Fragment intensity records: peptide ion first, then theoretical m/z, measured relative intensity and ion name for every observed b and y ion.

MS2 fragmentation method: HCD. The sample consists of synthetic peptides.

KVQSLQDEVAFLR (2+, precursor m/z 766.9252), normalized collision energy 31
175.119 31 y1
228.171 19 b2
288.203 16 y2
356.229 23 b3
435.271 17 y3
443.261 8 b4
506.309 32 y4
556.345 18 b5
605.377 28 y5
653.344 20 y11^2
684.404 6 b6
702.878 7 y12^2
734.420 45 y6
799.431 17 b7
849.446 60 y7
928.473 2 b8
977.505 80 y8
1027.542 8 b9
1090.589 45 y9
1098.579 7 b10
1177.621 100 y10
1245.647 8 b11
1305.680 69 y11
1358.731 7 b12
1404.748 32 y12

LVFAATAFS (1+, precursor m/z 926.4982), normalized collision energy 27
360.228 10 b3
425.203 10 y4
431.265 22 b4
496.240 10 y5
502.302 53 b5
567.277 6 y6
603.350 47 b6
674.387 100 b7
714.346 14 y7
821.456 65 b8

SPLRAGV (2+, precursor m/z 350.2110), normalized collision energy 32
118.086 4 y1
175.108 3 y2
185.092 5 b2
246.145 2 y3
306.695 48 y6^2
402.246 24 y4
454.277 3 b4
515.330 100 y5
525.314 2 b5
582.336 3 b6
612.383 25 y6

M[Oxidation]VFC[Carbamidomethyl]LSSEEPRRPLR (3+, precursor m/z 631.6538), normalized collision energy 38
175.119 39 y1
247.111 40 b2
385.256 19 y3
394.180 23 b3
397.759 63 y6^2
462.280 14 y7^2
526.802 4 y8^2
541.357 5 y4
570.318 9 y9^2
613.834 45 y10^2
670.376 45 y11^2
750.391 79 y12^2
823.925 100 y13^2
873.459 17 y14^2

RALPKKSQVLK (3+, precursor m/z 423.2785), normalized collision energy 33
147.113 47 y1
228.146 15 b2
260.197 20 y2
341.230 100 b3
347.740 10 b6^2
351.729 5 y6^2
359.265 8 y3
391.256 5 b7^2
438.282 7 b4
464.303 3 y8^2
504.819 30 b9^2
561.361 10 b10^2
566.377 54 b5
574.356 41 y5
694.472 10 b6
702.451 27 y6
781.504 5 b7
830.546 6 y7

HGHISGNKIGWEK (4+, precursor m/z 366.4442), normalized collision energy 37
147.113 33 y1
166.577 24 b3^2
195.088 100 b2
223.119 2 b4^2
266.635 22 b5^2
276.155 33 y2
295.146 14 b6^2
332.147 99 b3
352.167 11 b7^2
445.231 15 b4
462.235 11 y3
501.267 3 b10^2
509.769 2 y9^2
519.256 53 y4
532.263 3 b5
589.284 6 b6
632.340 14 y5
703.327 8 b7
760.435 4 y6

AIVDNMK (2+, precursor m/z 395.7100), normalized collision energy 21
147.113 2 y1
185.128 24 b2
303.649 3 y5^2
360.191 5 y6^2
392.196 3 y3
507.223 12 y4
606.292 100 y5
719.376 3 y6

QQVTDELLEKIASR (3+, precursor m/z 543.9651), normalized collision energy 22
257.124 6 b2
333.188 3 y3
408.751 3 y7^2
465.293 6 y8^2
529.814 14 y9^2
587.327 29 y10^2
637.851 100 y11^2
687.385 54 y12^2

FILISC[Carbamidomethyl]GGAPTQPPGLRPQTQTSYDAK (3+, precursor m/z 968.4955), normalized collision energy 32
147.113 12 y1
218.150 24 y2
261.160 100 b2
333.177 7 y3
374.244 51 b3
487.328 6 b4
496.240 8 y4
583.272 9 y5
684.320 7 y6
781.402 5 y14^2
829.928 42 y15^2
893.958 4 y16^2
913.426 4 y8
944.482 4 y17^2
993.008 57 y18^2
1028.526 7 y19^2
1057.037 7 y20^2
1085.548 20 y21^2
1138.537 6 y10
1165.563 12 y22^2
1209.079 39 y23^2
1245.630 4 b12
1265.621 7 y24^2
1561.797 7 y14
1658.850 28 y15

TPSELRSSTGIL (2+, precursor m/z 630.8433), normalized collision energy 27
132.102 23 y1
199.108 23 b2
245.186 12 y2
286.140 4 b3
302.207 3 y3
403.255 3 y4
415.182 8 b4
429.719 3 b8^2
480.243 6 b9^2
508.754 72 b10^2
528.266 4 b5
531.793 2 y10^2
565.296 100 b11^2
577.319 2 y6
580.320 68 y11^2
684.367 6 b6
733.420 13 y7
771.400 3 b7
846.504 16 y8
858.432 9 b8
959.479 12 b9
975.547 11 y9
1016.501 90 b10
1062.579 43 y10
1129.585 28 b11
1159.632 5 y11